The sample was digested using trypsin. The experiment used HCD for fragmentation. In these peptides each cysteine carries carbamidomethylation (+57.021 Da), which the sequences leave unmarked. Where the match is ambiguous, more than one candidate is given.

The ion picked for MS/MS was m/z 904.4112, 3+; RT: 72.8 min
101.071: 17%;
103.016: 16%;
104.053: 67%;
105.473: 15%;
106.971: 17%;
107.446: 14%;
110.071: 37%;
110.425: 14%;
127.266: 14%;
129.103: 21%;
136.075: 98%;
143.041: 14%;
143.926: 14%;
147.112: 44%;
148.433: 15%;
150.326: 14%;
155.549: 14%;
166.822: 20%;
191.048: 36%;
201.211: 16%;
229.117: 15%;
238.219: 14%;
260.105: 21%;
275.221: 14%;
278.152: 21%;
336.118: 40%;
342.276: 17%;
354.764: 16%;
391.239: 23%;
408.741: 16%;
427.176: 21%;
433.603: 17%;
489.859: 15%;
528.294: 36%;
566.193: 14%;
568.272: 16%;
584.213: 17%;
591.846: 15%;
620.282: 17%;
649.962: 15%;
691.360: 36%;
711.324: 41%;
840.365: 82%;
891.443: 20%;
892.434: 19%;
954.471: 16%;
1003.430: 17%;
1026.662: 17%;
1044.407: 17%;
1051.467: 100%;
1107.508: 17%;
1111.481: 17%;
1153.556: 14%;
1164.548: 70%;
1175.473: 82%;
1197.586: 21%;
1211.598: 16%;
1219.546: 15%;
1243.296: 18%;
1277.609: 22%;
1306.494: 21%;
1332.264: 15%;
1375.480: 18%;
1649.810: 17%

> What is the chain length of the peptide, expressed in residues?
22 residues in total.

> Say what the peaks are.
{"y1": 147.112, "y2": 278.152, "y3": 391.239, "y4": 528.294, "y5": 691.360, "y7": 891.443, "y8": 1051.467, "y9": 1164.548, "b1": 191.048, "b3": 427.176, "b6": 711.324, "b7": 840.365, "b8": 1003.430, "b10": 1175.473, "y1-18": 129.103, "b10-64": 1111.481, "int. MQ": 260.105, "int. YGD": 336.118, "immonium Q": 101.071, "immonium M": 104.053, "immonium H": 110.071, "immonium Y": 136.075}

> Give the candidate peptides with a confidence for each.
[+43.0058]-M[+15.9949]VHNGIEYGDMQLICEAYHLMK [0.99]